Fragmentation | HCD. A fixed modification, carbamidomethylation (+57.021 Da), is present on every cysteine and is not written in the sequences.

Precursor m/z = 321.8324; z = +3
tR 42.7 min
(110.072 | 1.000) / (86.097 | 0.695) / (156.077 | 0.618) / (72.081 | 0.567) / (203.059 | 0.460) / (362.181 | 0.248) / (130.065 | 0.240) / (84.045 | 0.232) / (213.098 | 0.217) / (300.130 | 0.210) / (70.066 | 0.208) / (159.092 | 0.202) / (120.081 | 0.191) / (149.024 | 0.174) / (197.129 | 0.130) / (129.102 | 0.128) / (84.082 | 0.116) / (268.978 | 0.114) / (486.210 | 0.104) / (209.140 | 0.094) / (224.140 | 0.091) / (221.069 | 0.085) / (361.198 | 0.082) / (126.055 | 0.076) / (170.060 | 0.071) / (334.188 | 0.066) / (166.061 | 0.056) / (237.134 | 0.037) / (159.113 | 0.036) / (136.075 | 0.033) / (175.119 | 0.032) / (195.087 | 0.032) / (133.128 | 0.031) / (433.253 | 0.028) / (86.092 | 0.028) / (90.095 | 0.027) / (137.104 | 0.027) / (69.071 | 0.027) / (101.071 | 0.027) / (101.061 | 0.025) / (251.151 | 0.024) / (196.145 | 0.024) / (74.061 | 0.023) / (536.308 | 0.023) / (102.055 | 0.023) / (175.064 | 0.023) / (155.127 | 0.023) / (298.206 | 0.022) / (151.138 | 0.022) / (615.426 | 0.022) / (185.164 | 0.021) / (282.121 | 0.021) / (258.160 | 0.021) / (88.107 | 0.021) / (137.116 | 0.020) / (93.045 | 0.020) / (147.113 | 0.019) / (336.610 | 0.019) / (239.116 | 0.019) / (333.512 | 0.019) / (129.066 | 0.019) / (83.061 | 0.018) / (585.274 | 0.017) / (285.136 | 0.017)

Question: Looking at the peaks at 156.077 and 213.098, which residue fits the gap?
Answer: That is a gap of 57.021, so it matches glycine (G) (residue mass 57.021).

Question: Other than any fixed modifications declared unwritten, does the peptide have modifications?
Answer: None.

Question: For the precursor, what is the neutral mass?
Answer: M = (m/z − 1.00728) × 3 = 962.475 Da.

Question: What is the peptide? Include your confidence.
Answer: QIHVWSGH 99%

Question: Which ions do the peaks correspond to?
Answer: 72.081 [immonium V], 84.045 [immonium Q-NH3], 86.097 [immonium L/I], 101.071 [a1], 110.072 [immonium H], 156.077 [y1], 159.092 [immonium W], 195.087 [y2-H2O], 209.140 [int(HV-CO)], 213.098 [y2], 224.140 [b2-H2O], 237.134 [int(HV)], 251.151 [int(IH)], 282.121 [y3-H2O], 300.130 [y3], 361.198 [b3-H2O], 362.181 [b3-NH3], 486.210 [y4], 585.274 [y5]

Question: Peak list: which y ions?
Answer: y1, y2, y3, y4 and y5.

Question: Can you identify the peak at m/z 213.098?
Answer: m/z 213.098: y2, the last 2 residues (GH), charge 1+.

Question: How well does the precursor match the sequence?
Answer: The computed m/z is 321.8314; the error is therefore +3.2 ppm.